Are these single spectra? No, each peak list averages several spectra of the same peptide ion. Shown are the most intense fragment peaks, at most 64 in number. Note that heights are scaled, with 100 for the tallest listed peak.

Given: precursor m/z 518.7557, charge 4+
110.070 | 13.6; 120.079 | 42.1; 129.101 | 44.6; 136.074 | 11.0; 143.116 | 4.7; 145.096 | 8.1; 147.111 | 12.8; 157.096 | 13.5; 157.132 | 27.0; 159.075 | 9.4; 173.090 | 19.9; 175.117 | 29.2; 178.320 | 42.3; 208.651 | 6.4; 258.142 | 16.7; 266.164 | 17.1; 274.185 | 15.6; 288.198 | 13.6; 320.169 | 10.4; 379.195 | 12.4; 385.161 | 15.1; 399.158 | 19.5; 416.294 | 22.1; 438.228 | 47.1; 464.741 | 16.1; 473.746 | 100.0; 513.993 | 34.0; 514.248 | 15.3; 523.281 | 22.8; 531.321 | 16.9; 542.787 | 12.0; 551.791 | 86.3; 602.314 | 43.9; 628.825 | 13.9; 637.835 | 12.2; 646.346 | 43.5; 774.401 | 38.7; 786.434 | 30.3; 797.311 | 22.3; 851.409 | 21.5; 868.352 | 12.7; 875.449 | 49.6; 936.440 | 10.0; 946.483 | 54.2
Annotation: {"110.070": "H immonium", "129.101": "internal GV-CO", "145.096": "internal AT-CO", "157.096": "internal GV", "159.075": "internal TG", "173.090": "internal AT", "175.117": "y1+", "208.651": "y3++", "258.142": "internal TGV", "266.164": "y4++", "288.198": "y2+", "379.195": "y6-NH3++", "416.294": "y3+", "438.228": "y7++", "464.741": "y8-H2O++", "473.746": "y8++", "514.248": "p-H2O++++", "523.281": "y9++", "531.321": "y4+", "542.787": "y10-H2O++", "551.791": "y10++", "602.314": "y11++", "628.825": "y12-H2O++", "637.835": "y12++", "646.346": "y5+", "774.401": "y6+", "851.409": "y16-NH3++", "875.449": "y7+", "946.483": "y8+"}
ID: ICHLNNCATGVATQDDKLR (0.99)
Intensity explained: 73% | Bonds covered: 12 of 18 | From protein: Glutamate synthase [NADPH] large chain (gltB, P09831) | Protein's organism: Escherichia coli

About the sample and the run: The sample material stems from Escherichia coli. These are HCD spectra.